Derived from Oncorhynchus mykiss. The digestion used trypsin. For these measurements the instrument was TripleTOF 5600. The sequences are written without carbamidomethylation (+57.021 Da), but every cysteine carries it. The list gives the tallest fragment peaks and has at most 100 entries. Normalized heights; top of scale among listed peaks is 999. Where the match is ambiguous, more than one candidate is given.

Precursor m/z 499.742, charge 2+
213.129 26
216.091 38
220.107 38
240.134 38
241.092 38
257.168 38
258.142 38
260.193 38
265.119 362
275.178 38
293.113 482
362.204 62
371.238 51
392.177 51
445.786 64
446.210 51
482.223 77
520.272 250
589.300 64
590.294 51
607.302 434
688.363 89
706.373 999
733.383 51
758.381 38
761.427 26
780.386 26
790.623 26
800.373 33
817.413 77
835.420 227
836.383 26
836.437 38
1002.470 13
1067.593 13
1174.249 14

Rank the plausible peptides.
YEVSGTSQK
Assignment confidence: 0.99

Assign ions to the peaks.
362.20 y3, 520.27 y5, 607.30 y6, 706.37 y7, 835.42 y8, 293.11 b2, 392.18 b3, 258.14 y2-17, 589.30 y6-18, 688.36 y7-18, 817.41 y8-18, 265.12 a2

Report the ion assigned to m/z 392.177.
Identity of m/z 392.177: b3 - the first 3 residues (YEV), charge 1+.

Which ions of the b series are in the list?
b2 and b3.

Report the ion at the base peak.
The peak at m/z 706.373 comes from y7, that is, the last 7 residues (VSGTSQK), charge 1+.

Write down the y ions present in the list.
y3, y5, y6, y7 and y8.